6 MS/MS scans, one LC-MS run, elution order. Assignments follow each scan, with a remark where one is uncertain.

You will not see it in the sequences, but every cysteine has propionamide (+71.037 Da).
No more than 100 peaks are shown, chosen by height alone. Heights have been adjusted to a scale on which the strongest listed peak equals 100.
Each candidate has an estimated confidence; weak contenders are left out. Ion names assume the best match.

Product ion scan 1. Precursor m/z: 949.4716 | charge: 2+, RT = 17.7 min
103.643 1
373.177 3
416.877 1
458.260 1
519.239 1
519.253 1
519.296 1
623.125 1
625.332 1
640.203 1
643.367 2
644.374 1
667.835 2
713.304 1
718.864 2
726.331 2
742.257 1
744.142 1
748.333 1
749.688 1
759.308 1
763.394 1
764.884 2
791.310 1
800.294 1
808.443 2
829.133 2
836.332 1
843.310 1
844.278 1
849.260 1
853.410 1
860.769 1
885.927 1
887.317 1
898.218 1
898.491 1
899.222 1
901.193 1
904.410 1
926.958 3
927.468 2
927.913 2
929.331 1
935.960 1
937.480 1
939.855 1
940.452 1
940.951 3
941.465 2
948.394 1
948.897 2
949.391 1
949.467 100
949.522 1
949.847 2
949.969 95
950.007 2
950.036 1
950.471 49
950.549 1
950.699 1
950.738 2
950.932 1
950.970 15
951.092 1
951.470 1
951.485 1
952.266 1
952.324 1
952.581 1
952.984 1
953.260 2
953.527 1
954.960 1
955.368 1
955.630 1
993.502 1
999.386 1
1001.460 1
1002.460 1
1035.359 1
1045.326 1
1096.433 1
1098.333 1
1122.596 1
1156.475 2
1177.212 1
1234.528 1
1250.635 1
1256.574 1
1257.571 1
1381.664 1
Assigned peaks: 519.239 y5, 904.410 y8 +QQE, 1001.460 y9 +P, 1256.574 y12 +PSA, 763.394 y14(2+) +LR, 373.177 b3 +KED, 1122.596 b10, 1250.635 b11 +Q, 718.864 b13(2+) +EG, 759.308 y7-17, 625.332 b5-17, 808.443 b7-18, 940.452 parent-18(2+), 940.951 parent-17(2+), 949.467 parent(2+), 949.969 parent(2+) isotope, 950.471 parent(2+) 2nd isotope
Assignment: KEDLRPSAPQQEGEAS(fo)K
Probability correct: 0.80
Other candidates: KEDLRPSAPQQEGEASK(fo) (0.05)

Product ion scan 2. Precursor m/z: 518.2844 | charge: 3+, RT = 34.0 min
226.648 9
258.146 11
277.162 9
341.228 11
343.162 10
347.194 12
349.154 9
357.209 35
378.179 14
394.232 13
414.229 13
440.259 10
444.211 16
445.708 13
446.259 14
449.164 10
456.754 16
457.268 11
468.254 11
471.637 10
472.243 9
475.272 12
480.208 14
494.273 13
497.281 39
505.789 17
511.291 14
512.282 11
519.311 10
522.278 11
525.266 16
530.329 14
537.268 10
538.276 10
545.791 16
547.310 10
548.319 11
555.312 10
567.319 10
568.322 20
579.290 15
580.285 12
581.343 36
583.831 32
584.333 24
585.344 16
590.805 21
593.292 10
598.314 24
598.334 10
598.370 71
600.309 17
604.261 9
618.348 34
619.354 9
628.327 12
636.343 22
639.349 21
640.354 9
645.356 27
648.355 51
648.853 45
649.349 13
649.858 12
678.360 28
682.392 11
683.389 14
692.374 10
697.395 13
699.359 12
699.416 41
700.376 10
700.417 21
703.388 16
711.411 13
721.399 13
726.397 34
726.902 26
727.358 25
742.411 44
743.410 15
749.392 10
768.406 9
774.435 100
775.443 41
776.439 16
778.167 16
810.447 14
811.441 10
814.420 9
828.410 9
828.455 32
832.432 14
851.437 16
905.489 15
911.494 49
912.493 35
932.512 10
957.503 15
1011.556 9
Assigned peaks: 347.194 y3 +AEK, 446.259 y4 +V, 547.310 y5 +T, 618.348 y6 +A, 774.435 y8 +GV, 911.494 y9 +H, 505.789 y10(2+) +V, 555.312 y11(2+) +V, 583.831 y12(2+) +G, 648.355 y13(2+) +E, 726.397 y14(2+) +K(fo), 258.146 b2 +TK(fo), 444.211 b4 +EG, 468.254 b9(2+), 639.349 b13(2+), 699.416 y7-18, 497.281 y10-17(2+), 525.266 b5-18, 545.791 b11-17(2+), 512.282 parent-18(3+), 343.162 int. K(fo)EG, 584.333 y12(2+) isotope, 619.354 y6 isotope, 648.853 y13(2+) isotope, 649.349 y13(2+) 2nd isotope, 700.417 y7-18 isotope, 726.902 y14(2+) isotope, 775.443 y8 isotope, 912.493 y9 isotope
Assignment: TK(fo)EGVVHGVATVAEK
Probability correct: 0.75
Other candidates: T(fo)KEGVVHGVATVAEK (0.05); (fo)-TKEGVVHGVATVAEK (0.05)

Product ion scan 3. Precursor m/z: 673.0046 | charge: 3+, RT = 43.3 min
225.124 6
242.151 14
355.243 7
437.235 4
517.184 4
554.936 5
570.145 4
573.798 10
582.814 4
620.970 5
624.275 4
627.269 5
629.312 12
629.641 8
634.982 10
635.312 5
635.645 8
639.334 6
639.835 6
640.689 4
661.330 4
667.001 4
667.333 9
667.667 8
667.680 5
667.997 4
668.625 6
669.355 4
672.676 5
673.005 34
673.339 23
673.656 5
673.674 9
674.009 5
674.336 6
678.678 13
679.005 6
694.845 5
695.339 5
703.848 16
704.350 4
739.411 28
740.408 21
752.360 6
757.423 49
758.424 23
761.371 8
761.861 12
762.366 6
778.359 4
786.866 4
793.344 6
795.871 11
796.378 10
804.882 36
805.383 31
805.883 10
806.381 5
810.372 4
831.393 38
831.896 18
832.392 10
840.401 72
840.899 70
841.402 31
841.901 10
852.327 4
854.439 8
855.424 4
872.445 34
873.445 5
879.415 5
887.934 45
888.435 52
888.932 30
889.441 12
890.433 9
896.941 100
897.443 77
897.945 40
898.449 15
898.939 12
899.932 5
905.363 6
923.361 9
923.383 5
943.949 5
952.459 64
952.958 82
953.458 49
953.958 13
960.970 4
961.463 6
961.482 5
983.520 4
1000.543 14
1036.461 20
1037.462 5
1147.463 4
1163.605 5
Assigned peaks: 757.423 y7, 872.445 y8 +D, 1000.543 y9 +K, 1163.605 y10 +Y, 639.334 y11(2+) +N, 703.848 y12(2+) +E, 761.371 y13(2+) +D, 804.882 y14(2+) +S, 840.401 y15(2+) +A, 896.941 y16(2+) +I, 952.459 y17(2+) +Q(-nh3), 635.312 y17(3+), 225.124 b2 +LQ(-nh3), 786.866 b14(2+), 739.411 y7-18, 854.439 y8-18, 855.424 y8-17, 983.520 y9-17, 573.798 y10-17(2+), 694.845 y12-18(2+), 695.339 y12-17(2+), 752.360 y13-18(2+), 795.871 y14-18(2+), 831.393 y15-18(2+), 887.934 y16-18(2+), 943.949 y17-17(2+), 778.359 b14-17(2+), 667.001 parent-18(3+), 667.333 parent-17(3+), 673.005 parent(3+), 242.151 int. LQ, 635.645 y17(3+) isotope, 639.835 y11(2+) isotope, 667.667 parent-17(3+) isotope, 667.997 parent-17(3+) 2nd isotope, 673.339 parent(3+) isotope, 673.674 parent(3+) 2nd isotope, 674.009 parent(3+) 3rd isotope, 704.350 y12(2+) isotope, 740.408 y7-18 isotope, 758.424 y7 isotope, 796.378 y14-18(2+) isotope, 805.383 y14(2+) isotope, 805.883 y14(2+) 2nd isotope, 806.381 y14(2+) 3rd isotope, 831.896 y15-18(2+) isotope, 832.392 y15-18(2+) 2nd isotope, 840.899 y15(2+) isotope, 841.402 y15(2+) 2nd isotope, 841.901 y15(2+) 3rd isotope, 873.445 y8 isotope, 888.435 y16-18(2+) isotope, 888.932 y16-18(2+) 2nd isotope, 889.441 y16-18(2+) 3rd isotope, 897.443 y16(2+) isotope, 897.945 y16(2+) 2nd isotope, 898.449 y16(2+) 3rd isotope, 952.958 y17(2+) isotope, 953.458 y17(2+) 2nd isotope, 953.958 y17(2+) 3rd isotope
Assignment: LQ(-nh3)IASDENYKDPTNLQGK
Probability correct: 0.75

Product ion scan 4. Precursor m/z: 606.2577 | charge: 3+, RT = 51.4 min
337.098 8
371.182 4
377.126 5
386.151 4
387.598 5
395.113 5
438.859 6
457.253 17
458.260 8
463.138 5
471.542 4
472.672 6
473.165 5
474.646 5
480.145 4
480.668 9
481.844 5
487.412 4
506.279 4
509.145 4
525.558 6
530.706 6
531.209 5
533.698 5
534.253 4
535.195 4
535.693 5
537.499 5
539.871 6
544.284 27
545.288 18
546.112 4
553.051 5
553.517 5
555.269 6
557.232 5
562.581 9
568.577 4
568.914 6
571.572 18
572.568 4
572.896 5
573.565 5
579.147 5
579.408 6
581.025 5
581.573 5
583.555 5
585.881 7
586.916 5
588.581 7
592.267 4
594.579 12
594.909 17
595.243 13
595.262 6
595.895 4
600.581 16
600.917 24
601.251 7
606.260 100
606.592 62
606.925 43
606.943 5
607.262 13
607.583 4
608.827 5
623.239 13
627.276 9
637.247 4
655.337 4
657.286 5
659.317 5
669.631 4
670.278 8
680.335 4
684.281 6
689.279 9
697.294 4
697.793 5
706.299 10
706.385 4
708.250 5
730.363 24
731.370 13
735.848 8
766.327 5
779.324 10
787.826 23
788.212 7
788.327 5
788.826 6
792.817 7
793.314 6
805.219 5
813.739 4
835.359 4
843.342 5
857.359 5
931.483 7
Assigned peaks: 457.253 y4, 544.284 y5 +S, 730.363 y6 +W, 706.299 y12(2+), 787.826 y13(2+) +Y, 525.558 y13(3+), 788.212 b6, 506.279 y9-18(2+), 697.294 y12-18(2+), 697.793 y12-17(2+), 779.324 y13-17(2+), 843.342 y14-17(2+), 600.581 parent-17(3+), 606.260 parent(3+), 546.112 int. YD(ca)ND, 458.260 y4 isotope, 545.288 y5 isotope, 600.917 parent-17(3+) isotope, 601.251 parent-17(3+) 2nd isotope, 606.592 parent(3+) isotope, 606.925 parent(3+) 2nd isotope, 607.262 parent(3+) 3rd isotope, 731.370 y6 isotope, 788.327 y13(2+) isotope, 788.826 y13(2+) 2nd isotope
Assignment: NQYDNDVTVWSPQGR with a calcium ion in place of two protons (+37.947 Da); the site is not settled
Probability correct: 0.40

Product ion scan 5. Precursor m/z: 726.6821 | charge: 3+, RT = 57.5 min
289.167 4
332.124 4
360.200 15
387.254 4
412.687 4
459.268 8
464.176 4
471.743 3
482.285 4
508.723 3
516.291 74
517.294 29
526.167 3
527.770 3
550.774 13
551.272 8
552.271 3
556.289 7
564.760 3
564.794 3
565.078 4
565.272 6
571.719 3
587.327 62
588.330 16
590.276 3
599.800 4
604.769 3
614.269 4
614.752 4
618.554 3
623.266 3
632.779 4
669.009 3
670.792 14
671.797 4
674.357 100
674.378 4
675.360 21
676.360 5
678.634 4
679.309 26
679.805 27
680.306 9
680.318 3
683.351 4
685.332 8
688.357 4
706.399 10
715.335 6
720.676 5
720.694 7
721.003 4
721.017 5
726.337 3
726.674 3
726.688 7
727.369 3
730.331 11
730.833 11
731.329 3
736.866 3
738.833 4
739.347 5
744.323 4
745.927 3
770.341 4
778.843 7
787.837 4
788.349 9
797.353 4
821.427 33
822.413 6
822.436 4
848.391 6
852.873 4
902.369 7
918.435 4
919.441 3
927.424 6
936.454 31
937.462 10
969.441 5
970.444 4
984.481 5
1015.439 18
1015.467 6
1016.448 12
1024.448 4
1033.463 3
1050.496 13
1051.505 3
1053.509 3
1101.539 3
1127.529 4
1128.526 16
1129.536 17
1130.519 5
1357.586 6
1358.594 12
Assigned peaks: 289.167 y2 +NR, 360.200 y3 +A, 459.268 y4 +V, 516.291 y5 +G, 587.327 y6 +A, 674.357 y7 +S, 821.427 y8 +F, 936.454 y9 +D, 1050.496 y10 +N, 556.289 b5, 685.332 b6 +E, 1015.439 b9 +TS(fo)N, 1128.526 b10 +I, 564.760 b10(2+), 1357.586 b12 +ND, 679.309 b12(2+), 918.435 y9-18, 1033.463 y10-17, 738.833 y14-17(2+), 1024.448 y19-17(2+), 670.792 b12-17(2+), 744.323 b13-17(2+), 787.837 b14-17(2+), 720.676 parent-18(3+), 726.674 parent(3+), 464.176 int. NDFS, 517.294 y5 isotope, 588.330 y6 isotope, 675.360 y7 isotope, 676.360 y7 2nd isotope, 679.805 b12(2+) isotope, 680.306 b12(2+) 2nd isotope, 721.017 parent-18(3+) isotope, 822.436 y8 isotope, 919.441 y9-18 isotope, 937.462 y9 isotope, 1016.448 b9 isotope, 1051.505 y10 isotope, 1129.536 b10 isotope
Assignment: LTGFHETS(fo)NINDFSAGVANR
Probability correct: 0.65
Other candidates: LTGFHET(fo)SNINDFSAGVANR (0.25)

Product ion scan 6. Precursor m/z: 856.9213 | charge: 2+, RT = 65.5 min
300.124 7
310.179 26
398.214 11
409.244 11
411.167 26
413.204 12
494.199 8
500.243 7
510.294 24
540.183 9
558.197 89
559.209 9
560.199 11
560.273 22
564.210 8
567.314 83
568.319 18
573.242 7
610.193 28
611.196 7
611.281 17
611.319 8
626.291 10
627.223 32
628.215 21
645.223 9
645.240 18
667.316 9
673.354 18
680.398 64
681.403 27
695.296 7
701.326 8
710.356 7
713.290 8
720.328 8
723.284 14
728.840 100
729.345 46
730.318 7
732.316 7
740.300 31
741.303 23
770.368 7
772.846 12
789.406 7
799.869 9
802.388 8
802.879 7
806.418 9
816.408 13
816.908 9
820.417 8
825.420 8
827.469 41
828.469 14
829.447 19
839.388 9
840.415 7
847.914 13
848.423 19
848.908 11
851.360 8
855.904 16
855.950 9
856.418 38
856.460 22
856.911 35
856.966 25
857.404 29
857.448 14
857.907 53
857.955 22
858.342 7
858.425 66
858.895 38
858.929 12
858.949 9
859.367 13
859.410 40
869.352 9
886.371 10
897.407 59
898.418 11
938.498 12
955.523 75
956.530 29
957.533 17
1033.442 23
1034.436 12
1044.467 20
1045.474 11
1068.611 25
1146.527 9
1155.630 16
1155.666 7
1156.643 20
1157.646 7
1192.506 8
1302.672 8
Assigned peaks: 310.179 y2 +YK, 409.244 y3 +V, 510.294 y4 +T, 567.314 y5 +G, 680.398 y6 +L, 827.469 y7 +F, 955.523 y8 +Q, 1068.611 y9 +I, 1155.630 y10 +S, 1302.672 y11 +M(ox), 411.167 b5, 558.197 b6 +M(ox), 645.223 b7 +S, 886.371 b9 +IQ, 1033.442 b10 +F, 1146.527 b11 +L, 938.498 y8-17, 494.199 b6-64, 540.183 b6-18, 627.223 b7-18, 740.300 b8-18, 869.352 b9-17, 847.914 parent-18(2+), 568.319 y5 isotope, 681.403 y6 isotope, 741.303 b8-18 isotope, 828.469 y7 isotope, 848.423 parent-18(2+) isotope, 956.530 y8 isotope, 957.533 y8 2nd isotope, 1156.643 y10 isotope, 1157.646 y10 2nd isotope
Assignment: (pyro)-EAGGNM(ox)SIQFLGTVYK
Probability correct: 0.65

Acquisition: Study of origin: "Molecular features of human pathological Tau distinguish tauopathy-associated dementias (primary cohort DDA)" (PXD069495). The sample comes from Homo sapiens. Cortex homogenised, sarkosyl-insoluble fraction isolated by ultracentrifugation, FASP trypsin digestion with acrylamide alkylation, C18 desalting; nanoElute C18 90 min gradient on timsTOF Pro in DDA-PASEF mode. Experimental condition: material: cerebral cortex; clinical group: chronic traumatic encephalopathy; extract: sarkosyl-insoluble fraction. Protease: trypsin. Instrument of acquisition: timsTOF Pro.